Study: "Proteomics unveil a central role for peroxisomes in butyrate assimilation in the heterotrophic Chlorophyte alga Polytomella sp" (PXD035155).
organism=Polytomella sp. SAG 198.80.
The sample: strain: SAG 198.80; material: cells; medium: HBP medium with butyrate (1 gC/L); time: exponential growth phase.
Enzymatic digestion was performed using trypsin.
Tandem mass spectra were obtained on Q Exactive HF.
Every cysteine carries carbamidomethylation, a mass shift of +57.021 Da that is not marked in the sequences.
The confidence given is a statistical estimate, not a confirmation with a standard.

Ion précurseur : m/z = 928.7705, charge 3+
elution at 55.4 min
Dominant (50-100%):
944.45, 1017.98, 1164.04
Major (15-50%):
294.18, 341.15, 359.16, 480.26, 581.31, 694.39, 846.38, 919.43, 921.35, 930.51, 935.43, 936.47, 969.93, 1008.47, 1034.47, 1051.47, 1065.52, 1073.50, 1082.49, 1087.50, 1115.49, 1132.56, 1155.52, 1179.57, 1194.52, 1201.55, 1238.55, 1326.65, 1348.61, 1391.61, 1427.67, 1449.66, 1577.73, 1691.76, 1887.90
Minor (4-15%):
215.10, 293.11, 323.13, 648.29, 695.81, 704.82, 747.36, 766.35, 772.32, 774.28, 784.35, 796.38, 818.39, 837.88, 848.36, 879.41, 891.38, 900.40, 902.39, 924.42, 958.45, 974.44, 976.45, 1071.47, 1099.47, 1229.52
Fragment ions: y2 +FK = 294.18, y3 +W = 480.26, y4 +T = 581.31, y5 +I = 694.39, y8 +E[Cation:Na]NQ = 1087.50, y9 +N = 1201.55, y10 +F = 1348.61, y11 +T = 1449.66, y12 +Q = 1577.73, y13 +N = 1691.76, y13++ = 846.38, y15 +PV = 1887.90, y15++ = 944.45, y16++ +F = 1017.98, y17++ +E = 1082.49, y18++ +Y = 1164.04, b2 +VD = 215.10, b4 +GS = 359.16, y13-NH3++ = 837.88, y15-H2O++ = 935.43, y17-H2O++ = 1073.50, y18-NH3++ = 1155.52, b4-H2O = 341.15, b9-H2O = 976.45, int YE = 293.11
Proposed peptide: VDGSVYEFPVNQTFNENQITWFK and a sodium ion in place of a proton (+21.982 Da), position not fixed by the fragments
Conf.: 90%
Next best: none close